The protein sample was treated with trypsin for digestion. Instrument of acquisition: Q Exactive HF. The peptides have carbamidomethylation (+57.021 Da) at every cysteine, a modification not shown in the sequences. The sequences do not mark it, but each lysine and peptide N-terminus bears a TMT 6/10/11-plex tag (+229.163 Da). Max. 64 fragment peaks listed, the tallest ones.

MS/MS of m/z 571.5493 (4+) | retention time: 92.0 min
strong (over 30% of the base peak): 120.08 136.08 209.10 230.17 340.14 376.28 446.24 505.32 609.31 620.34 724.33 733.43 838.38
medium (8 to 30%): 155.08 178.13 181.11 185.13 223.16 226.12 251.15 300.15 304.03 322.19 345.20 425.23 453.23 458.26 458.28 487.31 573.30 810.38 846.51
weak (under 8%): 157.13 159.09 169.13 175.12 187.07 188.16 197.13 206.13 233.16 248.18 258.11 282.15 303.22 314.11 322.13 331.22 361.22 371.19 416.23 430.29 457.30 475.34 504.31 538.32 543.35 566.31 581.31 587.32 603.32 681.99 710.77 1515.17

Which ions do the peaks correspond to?
120.08: immonium F
136.08: immonium Y
181.11: int. AH-CO
209.10: int. AH
223.16: int. HL-CO
230.17: cleaved tag
251.15: int. HL
303.22: a1
322.19: int. AHL
331.22: b1
340.14: int. MAH
376.28: y1
446.24: b2
453.23: int. LMAH
487.31: y2-H2O
505.32: y2
581.31: a3
603.32: y3-NH3
609.31: b3
620.34: y3
724.33: b4
733.43: y4
810.38: a5
838.38: b5
846.51: y5

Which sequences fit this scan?
TDYDNFLMAHLIN(deam)EK
Posterior probability: 99%

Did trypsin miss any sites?
None were missed.

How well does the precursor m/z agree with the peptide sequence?
By calculation the m/z is 571.5487, which means an error of +1.0 ppm.

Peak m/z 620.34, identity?
m/z 620.34 corresponds to y3, i.e. the last 3 residues (NEK), charge 1+.